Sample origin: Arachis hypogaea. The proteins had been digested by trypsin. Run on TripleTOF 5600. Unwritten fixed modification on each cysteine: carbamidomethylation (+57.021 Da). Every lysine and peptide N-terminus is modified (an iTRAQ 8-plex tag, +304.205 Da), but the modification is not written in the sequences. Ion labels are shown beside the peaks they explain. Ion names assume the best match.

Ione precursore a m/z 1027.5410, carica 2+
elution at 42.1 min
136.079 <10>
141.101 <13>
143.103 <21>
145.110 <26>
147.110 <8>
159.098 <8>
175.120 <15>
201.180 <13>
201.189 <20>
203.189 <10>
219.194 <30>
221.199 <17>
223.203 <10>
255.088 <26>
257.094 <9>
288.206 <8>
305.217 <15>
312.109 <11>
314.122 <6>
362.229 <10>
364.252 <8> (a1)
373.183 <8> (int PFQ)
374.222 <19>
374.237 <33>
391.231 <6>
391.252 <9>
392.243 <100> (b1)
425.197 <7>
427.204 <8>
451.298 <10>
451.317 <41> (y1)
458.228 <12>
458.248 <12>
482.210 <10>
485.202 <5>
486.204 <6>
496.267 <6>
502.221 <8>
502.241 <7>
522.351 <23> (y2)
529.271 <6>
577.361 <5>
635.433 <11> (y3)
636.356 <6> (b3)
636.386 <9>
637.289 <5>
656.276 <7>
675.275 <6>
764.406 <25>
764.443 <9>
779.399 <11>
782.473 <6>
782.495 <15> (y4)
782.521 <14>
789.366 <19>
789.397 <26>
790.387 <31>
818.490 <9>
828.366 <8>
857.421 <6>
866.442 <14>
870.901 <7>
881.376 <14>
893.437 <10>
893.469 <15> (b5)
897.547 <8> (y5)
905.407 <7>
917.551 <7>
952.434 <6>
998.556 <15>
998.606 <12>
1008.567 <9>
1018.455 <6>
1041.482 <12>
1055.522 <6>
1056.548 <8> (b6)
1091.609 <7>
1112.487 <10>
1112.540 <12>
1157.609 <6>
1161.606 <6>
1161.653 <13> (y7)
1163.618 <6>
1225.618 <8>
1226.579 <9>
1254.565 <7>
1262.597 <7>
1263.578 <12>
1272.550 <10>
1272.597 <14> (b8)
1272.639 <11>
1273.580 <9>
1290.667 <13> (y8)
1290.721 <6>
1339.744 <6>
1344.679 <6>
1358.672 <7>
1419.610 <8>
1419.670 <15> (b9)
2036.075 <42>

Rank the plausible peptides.
SPFQEYTDFLAK (99%)